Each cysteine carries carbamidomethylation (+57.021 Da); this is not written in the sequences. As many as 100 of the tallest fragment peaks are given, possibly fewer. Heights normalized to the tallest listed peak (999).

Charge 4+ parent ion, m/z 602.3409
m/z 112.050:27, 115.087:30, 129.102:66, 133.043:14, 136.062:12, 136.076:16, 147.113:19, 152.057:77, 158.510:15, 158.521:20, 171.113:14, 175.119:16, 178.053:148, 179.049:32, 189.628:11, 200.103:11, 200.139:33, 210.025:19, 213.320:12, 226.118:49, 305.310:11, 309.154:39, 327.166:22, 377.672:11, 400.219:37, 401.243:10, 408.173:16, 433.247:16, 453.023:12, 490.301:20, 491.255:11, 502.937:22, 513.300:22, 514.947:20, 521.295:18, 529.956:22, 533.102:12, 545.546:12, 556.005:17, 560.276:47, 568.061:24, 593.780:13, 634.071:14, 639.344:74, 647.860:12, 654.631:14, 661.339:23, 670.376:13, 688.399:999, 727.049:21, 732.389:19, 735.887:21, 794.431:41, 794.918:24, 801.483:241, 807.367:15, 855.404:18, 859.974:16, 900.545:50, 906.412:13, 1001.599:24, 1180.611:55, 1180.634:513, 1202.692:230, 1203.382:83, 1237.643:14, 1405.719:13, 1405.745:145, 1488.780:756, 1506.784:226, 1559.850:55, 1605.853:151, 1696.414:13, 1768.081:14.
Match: VKKHESGVVTDPQTVLPTTTLR
Confidence: 90%
Modified residues: none; Elemental formula: C105H180N30O34; Calculated monoisotopic mass: 2405.3278 Da; Precursor error: +2.8 ppm; Intensity explained: 69%; Backbone bonds with an ion: 10 of 21; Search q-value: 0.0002; Taxon: Escherichia coli; Observed mass: 2405.334 Da
Interpreted peaks:
- 175.119: y1
- 226.118: int PQ
- 309.154: int PQT-H2O
- 327.166: int PQT
- 401.243: y7^2
- 433.247: b8^2
- 490.301: y4
- 502.937: b14^3
- 545.546: y20^4
- 639.344: b12^2
- 688.399: y6
- 794.431: b15-H2O^2
- 794.918: b15-NH3^2
- 801.483: y7
- 859.974: b16^2
- 900.545: y8
- 1001.599: y9
- 1180.634: b11
- 1405.745: b13
- 1488.780: b14-H2O
- 1506.784: b14
- 1605.853: b15

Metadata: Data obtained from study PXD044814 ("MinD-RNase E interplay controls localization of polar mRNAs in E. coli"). The specimen is from Escherichia coli. The digestion used trypsin. The instrument was Q Exactive Plus. Fragments with a clear isotope pattern were recalculated as singly charged ions.